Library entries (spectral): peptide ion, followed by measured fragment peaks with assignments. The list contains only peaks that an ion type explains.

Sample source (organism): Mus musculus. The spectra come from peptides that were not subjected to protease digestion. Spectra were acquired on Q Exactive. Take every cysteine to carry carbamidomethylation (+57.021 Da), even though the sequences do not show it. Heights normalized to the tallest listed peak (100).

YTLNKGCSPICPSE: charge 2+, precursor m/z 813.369
102.055(5%) <E immonium> / 133.042(13%) <C(cam) immonium> / 136.075(13%) <Y immonium> / 157.096(7%) <int(SP-CO)> / 185.091(23%) <int(SP)> / 235.091(22%) <y2> / 237.122(6%) <a2> / 247.107(5%) <b2-H2O> / 265.117(6%) <b2> / 314.133(5%) <y3-H2O>
332.143(100%) <y3> / 371.173(9%) <int(PIC)> / 474.164(6%) <y4-H2O> / 492.174(38%) <y4> / 620.334(4%) <b5> / 702.312(8%) <y6> / 837.384(7%) <b7> / 906.410(7%) <b8-H2O> / 924.414(13%) <b8> / 1117.524(5%) <b10-NH3>
1134.552(13%) <b10> / 1277.557(11%) <b11-NH3> / 1294.590(23%) <b11>
Estimated confidence: very strong